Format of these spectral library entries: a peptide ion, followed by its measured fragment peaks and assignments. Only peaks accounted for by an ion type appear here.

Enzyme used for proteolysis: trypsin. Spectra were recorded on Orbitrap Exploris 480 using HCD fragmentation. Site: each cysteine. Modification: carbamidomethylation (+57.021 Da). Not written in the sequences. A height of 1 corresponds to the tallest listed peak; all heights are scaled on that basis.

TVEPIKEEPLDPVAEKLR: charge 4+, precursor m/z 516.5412
927.527	0.097 <y8>
812.501	0.287 <y7>
762.429	0.049 <y13^2>
715.454	0.068 <y6>
622.015	0.067 <y16^3 M+1>
621.677	0.050 <y16^3>
616.377	0.339 <y5>
578.666	0.159 <y15^3>
569.335	0.139 <y10^2>
545.342	0.075 <y4>
464.268	0.094 <y8^2>
406.753	0.588 <y7^2>
379.894	0.044 <y10^3>
326.172	0.097 <internal-VEP>
201.124	0.386 <b2>
175.119	0.093 <y1>
173.129	1.000 <a2>
102.055	0.128 <immonium E>
Posterior probability: 0.99

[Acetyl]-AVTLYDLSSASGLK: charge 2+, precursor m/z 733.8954
1254.657	0.124 <y12>
1153.605	0.218 <y11>
1040.525	1.000 <y10>
877.460	0.449 <y9>
762.436	0.188 <y8>
725.376	0.041 <p-NH3^2>
649.351	0.267 <y7>
590.318	0.060 <b5>
562.320	0.147 <y6>
493.228	0.051 <internal-TLYD>
475.290	0.070 <y5>
427.254	0.192 <b4>
409.244	0.500 <b4-H2O>
404.250	0.105 <y4>
317.217	0.073 <y3>
314.170	0.410 <b3>
296.160	0.870 <b3-H2O>
216.098	0.038 <internal-ASG>
215.139	0.105 <internal-TL>
213.123	0.313 <b2>
201.123	0.093 <internal-VT>
187.144	0.137 <internal-TL-CO>
183.113	0.070 <internal-VT-H2O>
173.128	0.072 <internal-VT-CO>
147.113	0.121 <y1>
136.075	0.105 <immonium Y>
129.102	0.178 <y1-H2O>
Posterior probability: 0.99

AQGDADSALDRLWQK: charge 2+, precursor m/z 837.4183
1474.729	0.360 <y13>
1399.668	0.234 <b13>
1231.652	0.217 <y10>
1213.591	0.126 <b12>
1116.626	0.289 <y9>
1029.591	0.125 <y8>
845.473	0.141 <y6>
828.911	0.415 <p-NH3^2>
828.410	0.373 <p-H2O^2>
793.386	0.149 <y14-NH3^2>
764.362	0.122 <b14^2>
737.871	0.278 <y13^2>
730.448	0.155 <y5>
651.849	0.208 <y11^2>
275.171	0.146 <y2>
258.143	0.124 <y2-NH3>
200.103	0.316 <b2>
183.076	0.133 <b2-NH3>
147.113	0.197 <y1>
129.103	1.000 <y1-H2O>
101.071	0.174 <immonium Q>
Posterior probability: 0.99

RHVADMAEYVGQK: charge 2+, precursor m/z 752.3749
1357.632	0.302 <b12>
1347.639	0.158 <y12>
1329.641	0.096 <a12>
1229.577	0.493 <b11>
1172.554	0.781 <b10>
1144.559	0.347 <a10>
1111.517	0.076 <y10>
1073.485	0.666 <b9>
1045.486	0.119 <a9>
1040.474	0.074 <y9>
925.442	0.341 <y8>
910.421	0.843 <b8>
794.406	0.074 <y7>
781.379	0.174 <b7>
743.862	1.000 <p-NH3^2>
743.370	0.247 <p-H2O^2>
710.343	0.105 <b6>
679.322	0.099 <b12^2>
674.324	0.066 <y12^2>
615.292	0.123 <b11^2>
594.327	0.271 <y5>
586.779	0.137 <b10^2>
579.301	0.523 <b5>
537.247	0.406 <b9^2>
464.270	0.063 <b4>
455.714	0.387 <b8^2>
431.263	0.291 <y4>
332.193	0.869 <y3>
315.169	0.138 <y3-NH3>
275.172	0.186 <y2>
258.145	0.216 <y2-NH3>
257.161	0.137 <y2-H2O>
186.087	0.075 <internal-GQ>
147.113	0.496 <y1>
136.076	0.481 <immonium Y>
130.087	0.169 <y1-NH3>
129.103	0.863 <y1-H2O>
112.087	0.063 <immonium R-NH3>
110.071	0.099 <immonium H>
102.055	0.282 <immonium E>
101.071	0.219 <immonium Q>
Posterior probability: 0.99